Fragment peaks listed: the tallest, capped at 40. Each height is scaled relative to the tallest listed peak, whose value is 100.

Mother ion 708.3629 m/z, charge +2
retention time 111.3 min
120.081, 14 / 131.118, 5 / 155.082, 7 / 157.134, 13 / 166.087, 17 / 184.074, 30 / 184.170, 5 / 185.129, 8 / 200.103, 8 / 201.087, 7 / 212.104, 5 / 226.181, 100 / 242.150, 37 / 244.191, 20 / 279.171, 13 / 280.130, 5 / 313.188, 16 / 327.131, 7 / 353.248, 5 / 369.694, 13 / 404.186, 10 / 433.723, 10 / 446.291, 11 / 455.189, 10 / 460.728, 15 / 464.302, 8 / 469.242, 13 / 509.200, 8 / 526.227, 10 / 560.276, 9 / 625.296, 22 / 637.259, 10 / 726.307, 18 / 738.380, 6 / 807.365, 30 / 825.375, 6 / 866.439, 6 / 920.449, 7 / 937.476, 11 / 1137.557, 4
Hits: {"(ac)-GTPNDQAVLQAIF": "90%"}
Mass error: +1.4 ppm
Explained intensity: 37%
Bond coverage: 5 of 12
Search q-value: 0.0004
Precursor neutral mass: 1414.711 Da
Annotation: 166.087 y1+, 279.171 y2+, 201.087 b2+, 726.307 b7+, 825.375 b8+, 1137.557 b11+, 280.130 b3-H2O+, 509.200 b5-H2O+, 637.259 b6-H2O+, 807.365 b8-H2O+, 920.449 b9-H2O+, 313.188 internal LQA, 327.131 internal PND, 455.189 internal PNDQ, 526.227 internal PNDQA, 625.296 internal PNDQAV, 120.081 immonium F

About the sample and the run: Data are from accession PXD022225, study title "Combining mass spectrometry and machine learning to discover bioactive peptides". The sample derives from Mus musculus. Heat-stabilized tissue extracted with 0.5% acetic acid or 6 M urea, 10 kDa MWCO filtration, C8 StageTips, no reduction/alkylation; nano-LC C18 160 min gradient on Q Exactive/QE HF, top6 HCD DDA. Sample preparation did not include digestion with a protease. These are HCD spectra.